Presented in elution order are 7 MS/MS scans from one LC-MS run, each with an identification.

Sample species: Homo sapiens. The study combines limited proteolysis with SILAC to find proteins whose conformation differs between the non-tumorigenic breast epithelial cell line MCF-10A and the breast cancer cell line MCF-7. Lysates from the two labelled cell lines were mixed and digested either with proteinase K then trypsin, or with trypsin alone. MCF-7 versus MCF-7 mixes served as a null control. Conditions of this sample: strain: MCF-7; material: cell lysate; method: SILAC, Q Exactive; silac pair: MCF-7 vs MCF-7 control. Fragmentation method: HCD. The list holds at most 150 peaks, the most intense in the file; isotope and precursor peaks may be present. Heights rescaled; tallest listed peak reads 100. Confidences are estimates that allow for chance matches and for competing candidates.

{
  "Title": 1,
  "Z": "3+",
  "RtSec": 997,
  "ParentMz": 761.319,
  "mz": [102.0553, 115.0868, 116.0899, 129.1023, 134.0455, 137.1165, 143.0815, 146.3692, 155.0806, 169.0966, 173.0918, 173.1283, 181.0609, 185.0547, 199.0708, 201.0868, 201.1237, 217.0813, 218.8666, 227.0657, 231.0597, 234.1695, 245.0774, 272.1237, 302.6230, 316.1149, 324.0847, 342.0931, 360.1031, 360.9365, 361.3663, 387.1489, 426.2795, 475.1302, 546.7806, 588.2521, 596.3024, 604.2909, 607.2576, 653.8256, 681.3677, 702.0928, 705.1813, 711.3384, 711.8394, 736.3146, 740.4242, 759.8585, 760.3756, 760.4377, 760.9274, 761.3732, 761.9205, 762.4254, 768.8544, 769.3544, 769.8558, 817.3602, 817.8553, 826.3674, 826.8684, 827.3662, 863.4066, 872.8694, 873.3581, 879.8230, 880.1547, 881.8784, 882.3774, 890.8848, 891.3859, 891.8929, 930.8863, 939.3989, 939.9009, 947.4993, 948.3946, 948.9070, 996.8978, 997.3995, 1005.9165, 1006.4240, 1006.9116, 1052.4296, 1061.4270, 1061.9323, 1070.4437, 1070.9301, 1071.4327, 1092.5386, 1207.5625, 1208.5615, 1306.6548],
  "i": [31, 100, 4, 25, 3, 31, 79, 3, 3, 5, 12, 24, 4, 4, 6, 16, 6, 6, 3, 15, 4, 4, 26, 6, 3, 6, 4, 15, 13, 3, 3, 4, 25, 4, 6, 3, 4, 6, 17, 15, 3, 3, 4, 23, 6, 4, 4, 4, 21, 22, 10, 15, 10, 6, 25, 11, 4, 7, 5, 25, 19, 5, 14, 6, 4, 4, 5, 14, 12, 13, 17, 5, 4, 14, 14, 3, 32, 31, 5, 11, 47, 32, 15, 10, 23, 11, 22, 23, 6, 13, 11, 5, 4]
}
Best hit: AAEDDEDDDVDTKKQKTDED, probability 0.99
Cleavages seen: 13 of 19
Peak identities:
115.0868	a2
143.0815	b2
1005.9165	y17++
1006.4240	y17++ M+1
948.3946	y16++
102.0553	immonium E
245.0774	y2-H2O
768.8544	y13++
826.3674	y14++
711.3384	y12++
1061.4270	y18-H2O++
1070.4437	y18++
826.8684	y14++ M+1
891.3859	y15++ M+1
607.2576	y5
201.0868	int(AE)
653.8256	y11++
863.4066	y7
939.3989	y16-H2O++
881.8784	y15-H2O++
939.9009	y16-H2O++ M+1
1092.5386	y9
360.1031	y3-H2O
890.8848	y15++
882.3774	y15-H2O++ M+1
173.0918	int(AE-CO)
1207.5625	y10
1061.9323	y18-H2O++ M+1
769.3544	y13++ M+1
997.3995	y17-NH3++
817.3602	y14-H2O++
316.1149	int(AED)
217.0813	int(DT)
199.0708	int(DT-H2O)
272.1237	b3
711.8394	y12++ M+1
546.7806	y9++
604.2909	y10++
817.8553	y14-H2O++ M+1
996.8978	y17-H2O++
827.3662	y14++ M+2
891.8929	y15++ M+2
1208.5615	y10 M+1
231.0597	int(DD)
769.8558	y13++ M+2
387.1489	b4
1306.6548	y11
475.1302	int(DDED)
116.0899	a2 M+1
134.0455	y1

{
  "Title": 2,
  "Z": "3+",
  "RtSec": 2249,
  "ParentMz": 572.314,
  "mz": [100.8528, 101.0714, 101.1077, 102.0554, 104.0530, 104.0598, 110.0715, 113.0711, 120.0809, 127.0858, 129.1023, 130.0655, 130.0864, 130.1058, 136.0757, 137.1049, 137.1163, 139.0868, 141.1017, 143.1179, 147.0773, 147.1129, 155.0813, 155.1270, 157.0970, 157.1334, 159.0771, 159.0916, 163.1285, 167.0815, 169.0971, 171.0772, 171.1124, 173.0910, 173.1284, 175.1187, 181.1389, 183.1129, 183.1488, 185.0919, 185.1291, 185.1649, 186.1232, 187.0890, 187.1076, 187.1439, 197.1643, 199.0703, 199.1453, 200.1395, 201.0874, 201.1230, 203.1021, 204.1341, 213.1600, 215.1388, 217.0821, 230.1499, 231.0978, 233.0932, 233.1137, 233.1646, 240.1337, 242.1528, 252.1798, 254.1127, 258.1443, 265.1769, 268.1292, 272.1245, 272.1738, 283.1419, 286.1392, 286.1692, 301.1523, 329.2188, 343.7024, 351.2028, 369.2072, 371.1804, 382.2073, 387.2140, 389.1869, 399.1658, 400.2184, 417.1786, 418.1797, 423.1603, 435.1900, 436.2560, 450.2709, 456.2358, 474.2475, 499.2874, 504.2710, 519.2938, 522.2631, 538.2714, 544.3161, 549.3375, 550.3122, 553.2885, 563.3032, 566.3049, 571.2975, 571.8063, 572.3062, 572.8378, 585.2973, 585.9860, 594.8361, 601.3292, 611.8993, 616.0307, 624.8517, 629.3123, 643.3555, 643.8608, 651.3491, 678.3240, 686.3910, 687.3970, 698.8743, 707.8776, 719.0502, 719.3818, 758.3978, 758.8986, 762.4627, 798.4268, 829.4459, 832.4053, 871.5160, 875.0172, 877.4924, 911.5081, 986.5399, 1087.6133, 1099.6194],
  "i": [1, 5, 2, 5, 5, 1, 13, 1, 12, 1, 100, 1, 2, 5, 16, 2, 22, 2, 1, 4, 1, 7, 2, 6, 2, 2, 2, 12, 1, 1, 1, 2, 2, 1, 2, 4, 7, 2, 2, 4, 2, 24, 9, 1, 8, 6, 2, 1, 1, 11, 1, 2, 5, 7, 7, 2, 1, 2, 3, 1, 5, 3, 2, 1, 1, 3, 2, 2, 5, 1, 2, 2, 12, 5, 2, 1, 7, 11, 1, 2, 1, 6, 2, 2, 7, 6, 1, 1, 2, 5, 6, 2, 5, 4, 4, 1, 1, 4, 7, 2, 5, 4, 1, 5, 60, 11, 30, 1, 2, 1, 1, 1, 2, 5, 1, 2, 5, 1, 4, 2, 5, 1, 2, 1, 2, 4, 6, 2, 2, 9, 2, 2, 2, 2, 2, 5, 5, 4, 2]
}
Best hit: AKTEWLDGKHVVFGK, probability 0.99
Cleavages seen: 12 of 14
Peak identities:
129.1023	y1-H2O
110.0715	immonium H
286.1392	int(LDG)
120.0809	immonium F
159.0916	immonium W
200.1395	b2
351.2028	y3
186.1232	y2-H2O
187.1076	y2-NH3
204.1341	y2
343.7024	y6++
147.1129	y1
758.3978	y13++
417.1786	int(TEW)
450.2709	y4
686.3910	y6
643.3555	y11++
102.0554	immonium E
550.3122	y10++
130.1058	y1-H2O M+1
986.5399	y9
566.3049	p-H2O+++
436.2560	y8++
549.3375	y5
101.1077	immonium K
871.5160	y8
301.1523	int(DGK)
698.8743	y12-H2O++
1099.6194	y10
183.1129	b2-NH3
399.1658	int(TEW-H2O)
758.8986	y13++ M+1
130.0864	y1-NH3
643.8608	y11++ M+1
418.1797	int(TEW) M+1
687.3970	y6 M+1
707.8776	y12++

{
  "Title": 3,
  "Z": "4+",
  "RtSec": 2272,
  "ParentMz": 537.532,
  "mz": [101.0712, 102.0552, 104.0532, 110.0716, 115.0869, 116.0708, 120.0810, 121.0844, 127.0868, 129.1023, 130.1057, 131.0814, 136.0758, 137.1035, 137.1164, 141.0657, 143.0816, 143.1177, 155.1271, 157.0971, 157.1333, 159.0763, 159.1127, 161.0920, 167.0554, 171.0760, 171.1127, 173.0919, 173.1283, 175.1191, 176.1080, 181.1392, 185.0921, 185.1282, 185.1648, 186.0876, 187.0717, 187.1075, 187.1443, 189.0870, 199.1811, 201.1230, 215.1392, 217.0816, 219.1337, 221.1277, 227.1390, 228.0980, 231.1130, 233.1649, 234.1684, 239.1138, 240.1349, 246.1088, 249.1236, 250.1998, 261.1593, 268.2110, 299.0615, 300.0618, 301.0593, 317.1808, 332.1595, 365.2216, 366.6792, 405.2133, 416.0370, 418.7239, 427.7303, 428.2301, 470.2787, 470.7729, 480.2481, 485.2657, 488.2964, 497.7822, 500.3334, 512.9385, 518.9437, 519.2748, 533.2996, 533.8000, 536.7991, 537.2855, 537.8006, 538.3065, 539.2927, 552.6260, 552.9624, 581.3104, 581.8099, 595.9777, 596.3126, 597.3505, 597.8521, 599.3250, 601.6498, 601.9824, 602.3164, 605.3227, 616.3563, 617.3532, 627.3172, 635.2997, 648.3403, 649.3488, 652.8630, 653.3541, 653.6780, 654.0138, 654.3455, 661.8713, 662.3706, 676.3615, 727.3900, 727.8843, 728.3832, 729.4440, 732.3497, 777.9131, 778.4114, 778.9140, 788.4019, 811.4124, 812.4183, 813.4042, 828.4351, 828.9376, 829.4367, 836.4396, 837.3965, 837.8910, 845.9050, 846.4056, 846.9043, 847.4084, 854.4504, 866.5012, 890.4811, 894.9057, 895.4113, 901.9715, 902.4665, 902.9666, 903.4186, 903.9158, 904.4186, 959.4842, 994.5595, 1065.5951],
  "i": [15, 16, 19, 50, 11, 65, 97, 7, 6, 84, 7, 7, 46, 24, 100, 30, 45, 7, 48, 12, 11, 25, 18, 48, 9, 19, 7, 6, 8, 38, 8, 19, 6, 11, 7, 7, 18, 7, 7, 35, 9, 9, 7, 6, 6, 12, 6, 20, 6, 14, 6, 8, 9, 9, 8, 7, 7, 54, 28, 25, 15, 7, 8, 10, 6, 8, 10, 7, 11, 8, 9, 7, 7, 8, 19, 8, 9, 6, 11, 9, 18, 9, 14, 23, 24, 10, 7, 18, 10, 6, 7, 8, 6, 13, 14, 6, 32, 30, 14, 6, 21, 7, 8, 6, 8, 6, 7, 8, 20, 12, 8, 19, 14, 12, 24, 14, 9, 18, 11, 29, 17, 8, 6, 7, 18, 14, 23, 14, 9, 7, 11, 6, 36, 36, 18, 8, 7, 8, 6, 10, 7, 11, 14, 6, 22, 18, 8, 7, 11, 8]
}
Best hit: STGVFTTMEKAGAHLQGGAKR, probability 0.99
Cleavages seen: 15 of 20
Peak identities:
120.0810	immonium F
110.0716	immonium H
161.0920	a2
175.1191	y1
189.0870	b2
601.6498	y17+++
601.9824	y17+++ M+1
777.9131	y15++
727.3900	y14++
828.4351	y16++
616.3563	y6
653.6780	y19+++
228.0980	b3-H2O
488.2964	y5
104.0532	immonium M
661.8713	y13++
171.0760	b2-H2O
533.2996	y11++
552.6260	y16+++
729.4440	y7
778.4114	y15++ M+1
102.0552	immonium E
101.0712	immonium Q
902.4665	y17++ M+1
597.8521	y12++ M+1
602.3164	y17+++ M+2
662.3706	y13++ M+1
828.9376	y16++ M+1
597.3505	y12++
654.0138	y19+++ M+1
994.5595	y10
518.9437	y15+++
901.9715	y17++
552.9624	y16+++ M+1
365.2216	y7++
246.1088	b3
533.8000	y11++ M+1
829.4367	y16++ M+2
519.2748	y15+++ M+1
1065.5951	y11
654.3455	y19+++ M+2
653.3541	y13-NH3++
485.2657	y14+++
497.7822	y10++
405.2133	int(TGVF)
866.5012	y8
778.9140	y15++ M+2
121.0844	immonium F M+1
652.8630	y13-H2O++
186.0876	int(GGA)
902.9666	y17++ M+2
599.3250	y6-NH3

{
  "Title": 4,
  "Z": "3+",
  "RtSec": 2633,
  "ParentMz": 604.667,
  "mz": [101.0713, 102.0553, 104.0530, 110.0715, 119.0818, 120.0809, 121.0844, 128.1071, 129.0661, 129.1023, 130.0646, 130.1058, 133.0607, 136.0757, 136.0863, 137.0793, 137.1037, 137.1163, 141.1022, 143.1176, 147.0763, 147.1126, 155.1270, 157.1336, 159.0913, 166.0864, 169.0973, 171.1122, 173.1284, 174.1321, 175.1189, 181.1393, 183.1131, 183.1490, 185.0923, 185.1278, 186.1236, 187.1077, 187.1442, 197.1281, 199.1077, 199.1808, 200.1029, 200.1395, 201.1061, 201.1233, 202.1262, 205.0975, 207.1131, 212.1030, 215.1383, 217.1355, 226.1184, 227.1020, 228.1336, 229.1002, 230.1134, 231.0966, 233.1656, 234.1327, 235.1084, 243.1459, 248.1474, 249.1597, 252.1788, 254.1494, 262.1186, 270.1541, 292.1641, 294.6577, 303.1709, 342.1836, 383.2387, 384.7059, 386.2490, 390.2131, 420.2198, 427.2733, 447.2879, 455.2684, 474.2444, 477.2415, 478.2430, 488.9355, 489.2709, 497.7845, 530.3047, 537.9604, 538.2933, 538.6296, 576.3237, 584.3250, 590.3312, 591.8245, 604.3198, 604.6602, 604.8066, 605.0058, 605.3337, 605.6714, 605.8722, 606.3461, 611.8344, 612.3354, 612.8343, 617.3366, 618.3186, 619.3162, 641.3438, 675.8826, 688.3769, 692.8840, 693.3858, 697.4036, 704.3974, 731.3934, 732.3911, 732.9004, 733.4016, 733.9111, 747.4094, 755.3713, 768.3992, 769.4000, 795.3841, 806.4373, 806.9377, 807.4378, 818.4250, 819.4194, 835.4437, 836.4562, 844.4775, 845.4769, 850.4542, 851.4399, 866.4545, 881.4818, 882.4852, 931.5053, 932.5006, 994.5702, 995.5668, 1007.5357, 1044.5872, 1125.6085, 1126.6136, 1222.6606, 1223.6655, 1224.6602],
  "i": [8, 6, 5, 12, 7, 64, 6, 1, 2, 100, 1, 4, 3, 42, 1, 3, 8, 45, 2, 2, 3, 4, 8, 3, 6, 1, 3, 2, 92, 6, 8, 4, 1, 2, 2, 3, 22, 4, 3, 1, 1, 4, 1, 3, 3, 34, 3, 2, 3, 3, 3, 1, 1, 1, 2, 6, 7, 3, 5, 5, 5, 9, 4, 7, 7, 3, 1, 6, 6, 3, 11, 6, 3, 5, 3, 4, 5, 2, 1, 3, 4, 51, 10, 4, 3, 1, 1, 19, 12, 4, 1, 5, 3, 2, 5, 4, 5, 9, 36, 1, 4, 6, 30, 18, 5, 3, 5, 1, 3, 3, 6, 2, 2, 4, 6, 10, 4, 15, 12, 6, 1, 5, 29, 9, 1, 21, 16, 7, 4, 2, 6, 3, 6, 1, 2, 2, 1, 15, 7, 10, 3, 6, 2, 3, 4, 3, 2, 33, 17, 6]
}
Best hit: SLFGGKPMIIYKGGTSR, probability 0.99
Cleavages seen: 13 of 16
Peak identities:
173.1284	a2
120.0809	immonium F
477.2415	y5
136.0757	immonium Y
201.1233	b2
1222.6606	y11
611.8344	y11++
768.3992	y7
186.1236	int(GK)
806.4373	y15++
537.9604	y15+++
612.3354	y11++ M+1
1223.6655	y11 M+1
806.9377	y15++ M+1
881.4818	y8
732.9004	y14++
733.4016	y14++ M+1
538.2933	y15+++ M+1
303.1709	y6++
478.2430	y5 M+1
931.5053	b9
769.4000	y7 M+1
243.1459	int(GGK)
175.1189	y1
807.4378	y15++ M+2
882.4852	y8 M+1
688.3769	b13-NH3++
229.1002	int(PM)
342.1836	int(PMI)
292.1641	int(YK)
994.5702	y9
121.0844	immonium F M+1
1224.6602	y11 M+2
174.1321	a2 M+1
704.3974	y13++
384.7059	y7++
420.2198	y4
104.0530	immonium M
612.8343	y11++ M+2
818.4250	b8
488.9355	y14+++
538.6296	y15+++ M+2
390.2131	int(FGGK)
1044.5872	b10
455.2684	int(PMII)
489.2709	y14+++ M+1
932.5006	b9 M+1
590.3312	b6
137.0793	immonium Y M+1
202.1262	b2 M+1
1125.6085	y10
294.6577	y6-NH3++
675.8826	y12++
201.1061	int(PM-CO)
205.0975	int(FG)
1126.6136	y10 M+1
995.5668	y9 M+1
183.1131	b2-H2O
497.7845	y9++
262.1186	int(FGG)

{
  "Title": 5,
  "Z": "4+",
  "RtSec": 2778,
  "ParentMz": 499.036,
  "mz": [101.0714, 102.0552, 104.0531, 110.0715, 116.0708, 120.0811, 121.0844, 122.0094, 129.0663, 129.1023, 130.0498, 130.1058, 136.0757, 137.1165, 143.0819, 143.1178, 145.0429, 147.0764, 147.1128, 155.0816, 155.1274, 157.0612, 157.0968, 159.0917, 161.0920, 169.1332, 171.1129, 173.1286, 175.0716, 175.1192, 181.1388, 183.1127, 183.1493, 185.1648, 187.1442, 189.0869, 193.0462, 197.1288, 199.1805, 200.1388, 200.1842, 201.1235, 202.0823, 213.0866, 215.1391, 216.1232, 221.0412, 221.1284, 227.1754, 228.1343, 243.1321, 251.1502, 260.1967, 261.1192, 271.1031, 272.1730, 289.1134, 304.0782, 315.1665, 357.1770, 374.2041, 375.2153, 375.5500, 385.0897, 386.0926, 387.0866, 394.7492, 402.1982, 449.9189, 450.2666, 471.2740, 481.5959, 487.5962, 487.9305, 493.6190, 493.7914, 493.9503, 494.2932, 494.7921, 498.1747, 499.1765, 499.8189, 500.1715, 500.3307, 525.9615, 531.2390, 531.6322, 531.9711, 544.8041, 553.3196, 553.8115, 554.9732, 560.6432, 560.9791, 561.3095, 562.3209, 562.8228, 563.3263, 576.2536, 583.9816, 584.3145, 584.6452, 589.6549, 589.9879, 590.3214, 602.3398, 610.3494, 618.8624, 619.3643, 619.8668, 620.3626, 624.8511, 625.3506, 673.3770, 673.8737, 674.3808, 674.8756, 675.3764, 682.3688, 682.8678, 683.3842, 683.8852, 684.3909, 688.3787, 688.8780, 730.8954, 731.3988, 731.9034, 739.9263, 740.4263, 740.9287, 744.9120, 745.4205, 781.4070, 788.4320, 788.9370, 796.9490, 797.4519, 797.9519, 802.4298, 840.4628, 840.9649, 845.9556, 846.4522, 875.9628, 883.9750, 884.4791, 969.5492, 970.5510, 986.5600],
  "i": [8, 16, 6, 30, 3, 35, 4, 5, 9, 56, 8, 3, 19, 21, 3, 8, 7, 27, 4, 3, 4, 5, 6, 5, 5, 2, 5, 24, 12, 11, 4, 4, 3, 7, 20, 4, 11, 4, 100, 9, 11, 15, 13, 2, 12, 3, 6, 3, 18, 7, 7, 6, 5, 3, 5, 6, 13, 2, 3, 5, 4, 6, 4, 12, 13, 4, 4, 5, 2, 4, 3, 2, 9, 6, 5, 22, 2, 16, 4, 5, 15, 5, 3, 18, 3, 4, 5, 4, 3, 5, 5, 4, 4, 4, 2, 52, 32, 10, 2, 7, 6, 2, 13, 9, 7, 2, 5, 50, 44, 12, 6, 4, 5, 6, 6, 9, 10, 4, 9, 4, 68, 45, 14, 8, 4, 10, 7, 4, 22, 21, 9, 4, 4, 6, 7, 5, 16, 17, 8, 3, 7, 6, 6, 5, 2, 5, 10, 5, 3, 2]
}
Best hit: LISSNLELHSLSTGRLPR, probability 0.99
Cleavages seen: 10 of 17
Peak identities:
199.1805	a2
683.3842	y12++
562.3209	y10++
618.8624	y11++
683.8852	y12++ M+1
619.3643	y11++ M+1
562.8228	y10++ M+1
110.0715	immonium H
147.0764	int(SS-CO)
173.1286	int(IS-CO)
739.9263	y13++
493.7914	y9++
740.4263	y13++ M+1
227.1754	b2
797.4519	y14++ M+1
796.9490	y14++
494.2932	y9++ M+1
102.0552	immonium E
201.1235	int(IS)
684.3909	y12++ M+2
289.1134	int(SSN)
202.0823	int(SN)
589.6549	y16+++
619.8668	y11++ M+2
175.0716	int(SS)
215.1391	int(LE-CO)
175.1192	y1
200.1842	a2 M+1
884.4791	y16++ M+1
563.3263	y10++ M+2
674.8756	y12-NH3++
200.1388	int(NL-CO)
589.9879	y16+++ M+1
674.3808	y12-H2O++
740.9287	y13++ M+2
797.9519	y14++ M+2
840.4628	y15++
788.4320	y14-NH3++
243.1321	int(LE)
590.3214	y16+++ M+2
228.1343	int(NL)
840.9649	y15++ M+1
620.3626	y11++ M+3
272.1730	y2
251.1502	int(LH)
375.2153	y10+++
553.3196	y10-H2O++
357.1770	int(NLE)
610.3494	b6-H2O
157.0612	int(SS-H2O)
553.8115	y10-NH3++
788.9370	y14-NH3++ M+1
493.6190	y13+++
161.0920	int(ST-CO)
271.1031	int(SSN-H2O)
883.9750	y16++
402.1982	int(ISSN)
969.5492	y9-NH3
531.6322	y14+++
675.3764	y12-NH3++ M+1
375.5500	y10+++ M+1
560.6432	y15+++
494.7921	y9++ M+2
189.0869	int(ST)
560.9791	y15+++ M+1
531.9711	y14+++ M+1
183.1127	int(IS-H2O)
315.1665	int(SNL)
970.5510	y9-NH3 M+1
493.9503	y13+++ M+1
561.3095	y15+++ M+2

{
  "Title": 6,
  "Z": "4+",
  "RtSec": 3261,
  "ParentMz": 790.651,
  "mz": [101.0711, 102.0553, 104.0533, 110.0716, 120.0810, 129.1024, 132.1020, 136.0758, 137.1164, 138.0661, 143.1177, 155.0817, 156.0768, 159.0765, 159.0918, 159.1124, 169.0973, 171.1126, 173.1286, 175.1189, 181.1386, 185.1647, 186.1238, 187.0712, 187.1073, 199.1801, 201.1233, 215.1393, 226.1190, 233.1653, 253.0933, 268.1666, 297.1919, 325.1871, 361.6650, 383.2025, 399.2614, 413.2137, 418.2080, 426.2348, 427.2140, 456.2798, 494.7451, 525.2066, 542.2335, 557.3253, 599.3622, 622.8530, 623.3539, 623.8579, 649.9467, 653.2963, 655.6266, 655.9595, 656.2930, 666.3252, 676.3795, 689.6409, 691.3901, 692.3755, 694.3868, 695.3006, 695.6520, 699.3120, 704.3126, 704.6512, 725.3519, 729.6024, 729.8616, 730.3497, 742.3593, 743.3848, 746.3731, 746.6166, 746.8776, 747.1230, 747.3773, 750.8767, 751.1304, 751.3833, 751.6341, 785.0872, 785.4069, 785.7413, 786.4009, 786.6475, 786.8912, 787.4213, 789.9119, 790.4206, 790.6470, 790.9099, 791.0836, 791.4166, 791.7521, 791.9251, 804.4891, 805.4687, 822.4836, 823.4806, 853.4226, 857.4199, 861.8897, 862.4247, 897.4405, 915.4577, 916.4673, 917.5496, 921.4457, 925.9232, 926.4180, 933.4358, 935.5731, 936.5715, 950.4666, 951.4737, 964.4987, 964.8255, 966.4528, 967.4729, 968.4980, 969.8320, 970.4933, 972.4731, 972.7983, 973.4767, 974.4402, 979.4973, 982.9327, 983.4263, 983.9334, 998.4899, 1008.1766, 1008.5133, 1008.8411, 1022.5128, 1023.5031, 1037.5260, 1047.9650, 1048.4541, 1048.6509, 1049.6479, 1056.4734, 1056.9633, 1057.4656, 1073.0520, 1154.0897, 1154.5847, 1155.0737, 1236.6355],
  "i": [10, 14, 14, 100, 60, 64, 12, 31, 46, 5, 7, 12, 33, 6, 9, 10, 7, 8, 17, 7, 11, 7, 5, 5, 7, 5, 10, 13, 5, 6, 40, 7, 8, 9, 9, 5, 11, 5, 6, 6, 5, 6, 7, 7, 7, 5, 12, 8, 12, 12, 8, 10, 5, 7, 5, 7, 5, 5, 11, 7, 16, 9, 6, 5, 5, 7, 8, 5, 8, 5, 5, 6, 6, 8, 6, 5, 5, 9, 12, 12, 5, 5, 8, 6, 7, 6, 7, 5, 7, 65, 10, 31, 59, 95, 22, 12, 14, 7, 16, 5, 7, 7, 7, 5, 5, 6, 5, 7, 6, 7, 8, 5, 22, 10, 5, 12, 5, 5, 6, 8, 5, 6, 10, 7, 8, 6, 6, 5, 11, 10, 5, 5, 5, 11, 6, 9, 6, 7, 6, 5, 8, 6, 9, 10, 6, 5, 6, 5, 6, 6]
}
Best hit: HN[+0.9840]GTGGKSIYGEKFEDENFILKHTGPGIL, probability 0.99
Cleavages seen: 16 of 28
Peak identities:
110.0716	immonium H
120.0810	immonium F
253.0933	b2
136.0758	immonium Y
935.5731	y9
694.3868	y7
822.4836	y8
102.0553	immonium E
132.1020	y1
1008.5133	y28+++ M+1
982.9327	b18++
399.2614	y4
790.6470	p++++
983.4263	b18++ M+1
936.5715	y9 M+1
653.2963	b7
1056.4734	b19++
361.6650	b8-H2O++
325.1871	int(GPGI)
1048.6509	y10
926.4180	b17++ M+1
925.9232	b17++
655.9595	b18+++ M+1
268.1666	int(PGI)
917.5496	y9-H2O
853.4226	b9
525.2066	b6
972.4731	b27+++
805.4687	y8-NH3
1049.6479	y10 M+1
1008.8411	y28+++ M+2
1047.9650	b19-NH3++
1154.0897	y20++
969.8320	y27+++
456.2798	y5
418.2080	b9-H2O++
730.3497	b14-H2O++
557.3253	y6
1008.1766	y28+++
427.2140	b9++
983.9334	b18++ M+2
676.3795	y7-H2O
1154.5847	y20++ M+1
823.4806	y8 M+1
656.2930	b18+++ M+2
655.6266	b18+++

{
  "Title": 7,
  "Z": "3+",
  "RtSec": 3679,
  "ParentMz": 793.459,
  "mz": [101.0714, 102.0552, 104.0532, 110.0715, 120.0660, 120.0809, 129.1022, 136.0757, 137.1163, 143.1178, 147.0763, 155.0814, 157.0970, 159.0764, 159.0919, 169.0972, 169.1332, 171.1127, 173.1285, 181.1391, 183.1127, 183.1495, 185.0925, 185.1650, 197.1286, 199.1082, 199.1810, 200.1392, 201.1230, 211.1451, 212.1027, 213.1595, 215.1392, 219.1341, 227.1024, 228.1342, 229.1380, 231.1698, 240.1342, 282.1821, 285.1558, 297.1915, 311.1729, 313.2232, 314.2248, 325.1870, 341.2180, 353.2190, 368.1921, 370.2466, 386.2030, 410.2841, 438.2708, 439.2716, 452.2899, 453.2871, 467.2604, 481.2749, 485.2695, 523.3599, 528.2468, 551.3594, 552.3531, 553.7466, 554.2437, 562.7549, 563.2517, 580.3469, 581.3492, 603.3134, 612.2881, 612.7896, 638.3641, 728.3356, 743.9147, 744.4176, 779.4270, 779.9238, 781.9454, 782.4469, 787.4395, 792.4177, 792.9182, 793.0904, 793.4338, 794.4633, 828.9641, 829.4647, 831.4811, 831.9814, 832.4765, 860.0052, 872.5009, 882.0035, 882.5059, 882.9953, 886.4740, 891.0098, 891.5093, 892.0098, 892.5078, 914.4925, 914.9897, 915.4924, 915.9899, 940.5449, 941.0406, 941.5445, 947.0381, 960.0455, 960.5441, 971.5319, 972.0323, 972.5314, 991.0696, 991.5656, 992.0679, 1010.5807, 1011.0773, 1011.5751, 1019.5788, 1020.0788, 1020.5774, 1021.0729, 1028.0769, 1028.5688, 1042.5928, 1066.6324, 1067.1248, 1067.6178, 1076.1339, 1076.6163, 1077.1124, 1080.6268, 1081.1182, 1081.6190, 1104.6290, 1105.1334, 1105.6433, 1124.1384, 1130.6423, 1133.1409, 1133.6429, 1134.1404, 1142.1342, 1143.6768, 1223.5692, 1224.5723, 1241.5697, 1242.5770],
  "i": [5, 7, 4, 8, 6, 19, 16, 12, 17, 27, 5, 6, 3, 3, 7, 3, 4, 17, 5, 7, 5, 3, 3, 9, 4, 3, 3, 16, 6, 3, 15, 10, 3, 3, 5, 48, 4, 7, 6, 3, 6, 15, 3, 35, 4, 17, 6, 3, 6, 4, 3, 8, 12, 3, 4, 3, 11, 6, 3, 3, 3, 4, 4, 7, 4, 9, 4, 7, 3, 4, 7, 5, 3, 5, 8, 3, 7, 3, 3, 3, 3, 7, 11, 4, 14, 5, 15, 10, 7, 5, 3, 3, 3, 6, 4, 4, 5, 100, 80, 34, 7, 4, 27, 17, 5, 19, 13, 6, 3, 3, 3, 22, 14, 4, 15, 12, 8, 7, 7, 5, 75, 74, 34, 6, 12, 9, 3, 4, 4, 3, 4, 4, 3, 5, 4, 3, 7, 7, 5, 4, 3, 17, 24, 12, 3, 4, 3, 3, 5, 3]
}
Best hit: IGGIGTVPVGRVETGILRPGMVVT, probability 0.99
Cleavages seen: 11 of 23
Peak identities:
891.0098	y17++
891.5093	y17++ M+1
1019.5788	y20++
1020.0788	y20++ M+1
228.1342	b3
313.2232	a4
892.0098	y17++ M+2
1020.5774	y20++ M+2
143.1178	a2
1133.6429	y23++ M+1
940.5449	y18++
1133.1409	y23++
171.1127	b2
200.1392	a3
129.1022	int(VG-CO)
991.0696	y19++
941.0406	y18++ M+1
991.5656	y19++ M+1
1134.1404	y23++ M+2
992.0679	y19++ M+2
102.0552	y1-H2O
580.3469	b7-H2O
1105.1334	y22++ M+1
1104.6290	y22++
1011.0773	y20-H2O++ M+1
892.5078	y17++ M+3
1010.5807	y20-H2O++
120.0660	y1
1021.0729	y20++ M+3
285.1558	int(GGIG)
201.1230	y2-H2O
155.0814	int(PG)
941.5445	y18++ M+2
341.2180	b4
882.0035	y17-H2O++
481.2749	b6-H2O
1105.6433	y22++ M+2
1080.6268	b22++
1011.5751	y20-H2O++ M+2
197.1286	int(VP)
104.0532	immonium M
882.5059	y17-H2O++ M+1
169.1332	int(VP-CO)
1076.1339	y21++
314.2248	a4 M+1
603.3134	y6
229.1380	b3 M+1
1124.1384	y23-H2O++
219.1341	y2
872.5009	y8
353.2190	int(VPVG)
581.3492	b7-H2O M+1
157.0970	int(VG)
638.3641	int(PVGRVE)
159.0764	int(GT)